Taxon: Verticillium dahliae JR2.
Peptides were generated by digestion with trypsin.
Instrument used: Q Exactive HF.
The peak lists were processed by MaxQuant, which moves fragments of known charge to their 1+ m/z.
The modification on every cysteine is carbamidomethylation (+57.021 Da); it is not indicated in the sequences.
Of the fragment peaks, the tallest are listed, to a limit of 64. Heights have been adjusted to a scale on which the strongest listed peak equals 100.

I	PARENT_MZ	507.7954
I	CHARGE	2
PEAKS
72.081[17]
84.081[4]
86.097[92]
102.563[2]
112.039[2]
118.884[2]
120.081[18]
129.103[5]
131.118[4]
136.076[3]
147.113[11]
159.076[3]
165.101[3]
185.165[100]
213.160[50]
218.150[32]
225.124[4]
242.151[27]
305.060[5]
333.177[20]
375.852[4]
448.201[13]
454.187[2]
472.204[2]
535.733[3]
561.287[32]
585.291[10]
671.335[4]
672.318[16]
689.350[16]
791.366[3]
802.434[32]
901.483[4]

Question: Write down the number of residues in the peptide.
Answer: 9 residues long.

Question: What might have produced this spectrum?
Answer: {"LVLQIDN(deam)AK": "99%"}

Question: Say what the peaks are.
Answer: [(72.081, "Imm-V"), (84.081, "Imm-K-NH3"), (86.097, "Imm-L/I"), (129.103, "y1-H2O"), (147.113, "y1"), (185.165, "a2"), (213.160, "b2"), (218.150, "y2"), (242.151, "int(LQ)"), (333.177, "y3"), (448.201, "y4"), (472.204, "int(QIDN(deam))"), (561.287, "y5"), (671.335, "y6-H2O"), (672.318, "y6-NH3"), (689.350, "y6"), (802.434, "y7"), (901.483, "y8")]